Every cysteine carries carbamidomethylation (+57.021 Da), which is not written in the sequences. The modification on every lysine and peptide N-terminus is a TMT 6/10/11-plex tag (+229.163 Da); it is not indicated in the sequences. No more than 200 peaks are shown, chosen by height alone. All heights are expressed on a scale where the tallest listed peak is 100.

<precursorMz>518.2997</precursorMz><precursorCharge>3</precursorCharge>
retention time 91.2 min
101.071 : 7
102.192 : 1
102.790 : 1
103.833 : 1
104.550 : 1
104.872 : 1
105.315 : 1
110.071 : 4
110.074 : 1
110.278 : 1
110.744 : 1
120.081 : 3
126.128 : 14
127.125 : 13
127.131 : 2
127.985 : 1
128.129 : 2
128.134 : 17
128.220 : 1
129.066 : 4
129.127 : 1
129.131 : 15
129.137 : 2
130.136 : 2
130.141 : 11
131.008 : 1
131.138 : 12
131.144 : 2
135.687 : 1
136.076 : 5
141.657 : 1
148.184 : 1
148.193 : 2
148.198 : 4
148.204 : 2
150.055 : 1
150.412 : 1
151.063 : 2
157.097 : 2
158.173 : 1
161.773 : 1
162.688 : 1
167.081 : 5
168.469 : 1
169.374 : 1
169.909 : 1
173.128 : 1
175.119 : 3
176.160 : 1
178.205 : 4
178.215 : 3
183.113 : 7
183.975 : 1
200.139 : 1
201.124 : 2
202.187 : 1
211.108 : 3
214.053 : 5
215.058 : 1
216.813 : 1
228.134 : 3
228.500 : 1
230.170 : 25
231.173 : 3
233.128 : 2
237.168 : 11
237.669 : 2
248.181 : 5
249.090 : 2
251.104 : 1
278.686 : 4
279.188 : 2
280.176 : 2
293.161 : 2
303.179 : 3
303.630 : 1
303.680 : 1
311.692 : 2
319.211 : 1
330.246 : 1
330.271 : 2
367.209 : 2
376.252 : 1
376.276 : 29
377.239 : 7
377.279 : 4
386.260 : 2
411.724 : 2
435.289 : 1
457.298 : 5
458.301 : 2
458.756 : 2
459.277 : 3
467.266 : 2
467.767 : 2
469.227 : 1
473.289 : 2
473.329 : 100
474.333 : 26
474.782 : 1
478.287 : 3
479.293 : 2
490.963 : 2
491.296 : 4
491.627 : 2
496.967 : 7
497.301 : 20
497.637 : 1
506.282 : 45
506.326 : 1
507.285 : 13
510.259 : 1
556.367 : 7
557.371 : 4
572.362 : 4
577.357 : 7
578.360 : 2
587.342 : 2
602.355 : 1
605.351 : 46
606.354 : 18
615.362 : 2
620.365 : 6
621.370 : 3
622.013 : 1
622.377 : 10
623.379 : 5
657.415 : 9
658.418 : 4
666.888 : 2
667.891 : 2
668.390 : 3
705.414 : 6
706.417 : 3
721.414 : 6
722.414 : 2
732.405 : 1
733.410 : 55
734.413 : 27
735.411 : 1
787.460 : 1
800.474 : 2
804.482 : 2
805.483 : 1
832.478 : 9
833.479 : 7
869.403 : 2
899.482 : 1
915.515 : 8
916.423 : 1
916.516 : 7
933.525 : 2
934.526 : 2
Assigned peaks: y1 +K 376.276, y2 +P 473.329, y2(2+) 237.168, y3 +M(ox) 620.365, y4 +T 721.414, b1 +F 377.239, b2 +E 506.282, b3 +V 605.351, b4 +Q 733.410, b5 +V 832.478, b6 +T 933.525, y3-CH4SO 556.367, y3-H2O 602.355, y4-CH4SO 657.415, b3-H2O 587.342, b6-H2O 915.515, a2 478.287, a3 577.357, a4 705.414, a5 804.482, parent-CH4SO(3+) 496.967, internal VT-CO 173.128, internal VT-H2O 183.113, internal VQ-CO 200.139, internal VT 201.124, internal VQ 228.134, internal TM(ox) 249.090, Imm-Q 101.071, Imm-F 120.081, cleaved tag 230.170, reporter 126.128, reporter 127.125, reporter 127.131, reporter 128.129, reporter 128.134, reporter 129.127, reporter 129.131, reporter 129.137, reporter 130.136, reporter 130.141, reporter 131.138, reporter 131.144, cleaved tag M+1 231.173, y2(2+) M+1 237.669, y1 M+1 377.279, y2 M+1 474.333, a2 M+1 479.293, b2 M+1 507.285, y3-CH4SO M+1 557.371, a3 M+1 578.360, b3 M+1 606.354, y3 M+1 621.370, y4-CH4SO M+1 658.418, a4 M+1 706.417, y4 M+1 722.414, b4 M+1 734.413, b4 M+2 735.411, a5 M+1 805.483, b5 M+1 833.479, b6-H2O M+1 916.516, b6 M+1 934.526
Proposed peptide: FEVQVTM(ox)PK (prob. 0.99)
Molecular formula: C65[13C]8H119N13[15N]2O19S
Calculated monoisotopic mass: 1551.8736 Da
Mass error: +2.3 ppm
Intensity explained: 76%
Backbone bonds with an ion: 8 of 8
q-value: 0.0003
Protein: Alpha-2-macroglobulin (A2M, A0ABI7YCN6)
Protein's organism: Felis catus
Precursor neutral mass: 1551.877 Da

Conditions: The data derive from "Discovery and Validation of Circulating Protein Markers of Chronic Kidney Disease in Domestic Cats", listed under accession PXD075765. This sample is of Felis catus origin. The protein sample was treated with trypsin for digestion. Mass spectrometer used: Orbitrap Fusion Lumos.